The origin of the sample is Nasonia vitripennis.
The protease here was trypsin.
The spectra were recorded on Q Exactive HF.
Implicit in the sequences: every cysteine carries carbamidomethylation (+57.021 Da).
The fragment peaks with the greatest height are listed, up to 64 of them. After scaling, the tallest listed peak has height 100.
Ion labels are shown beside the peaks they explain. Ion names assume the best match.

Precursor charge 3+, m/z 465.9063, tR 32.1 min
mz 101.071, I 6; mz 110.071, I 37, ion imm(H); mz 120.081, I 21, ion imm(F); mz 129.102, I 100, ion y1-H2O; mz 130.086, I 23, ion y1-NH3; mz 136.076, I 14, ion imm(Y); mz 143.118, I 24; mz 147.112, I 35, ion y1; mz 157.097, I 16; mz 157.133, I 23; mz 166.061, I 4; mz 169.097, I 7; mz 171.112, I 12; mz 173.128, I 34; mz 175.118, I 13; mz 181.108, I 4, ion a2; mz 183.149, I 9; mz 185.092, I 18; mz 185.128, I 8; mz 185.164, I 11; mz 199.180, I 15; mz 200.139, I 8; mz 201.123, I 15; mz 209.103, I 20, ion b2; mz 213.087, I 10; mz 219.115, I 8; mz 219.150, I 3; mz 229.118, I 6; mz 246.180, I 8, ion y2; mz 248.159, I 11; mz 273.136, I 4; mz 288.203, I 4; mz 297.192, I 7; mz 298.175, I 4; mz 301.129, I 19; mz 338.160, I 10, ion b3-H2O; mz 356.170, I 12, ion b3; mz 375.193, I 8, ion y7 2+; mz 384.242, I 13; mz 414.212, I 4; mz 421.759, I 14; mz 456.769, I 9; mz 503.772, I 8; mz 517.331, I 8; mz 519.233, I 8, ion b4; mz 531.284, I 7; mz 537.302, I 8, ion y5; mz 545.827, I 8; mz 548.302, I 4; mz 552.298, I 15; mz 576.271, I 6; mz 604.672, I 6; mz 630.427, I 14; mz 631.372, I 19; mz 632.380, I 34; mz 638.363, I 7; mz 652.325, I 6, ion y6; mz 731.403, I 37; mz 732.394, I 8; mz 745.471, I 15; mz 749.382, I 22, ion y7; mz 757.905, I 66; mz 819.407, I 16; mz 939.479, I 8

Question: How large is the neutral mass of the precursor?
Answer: 1394.697 Da. Working: subtract the proton mass 1.00728 from the m/z, then multiply by 3.

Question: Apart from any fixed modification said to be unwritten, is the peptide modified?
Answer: None.

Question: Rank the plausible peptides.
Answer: HAFYKPDGSFVK - very high, 99%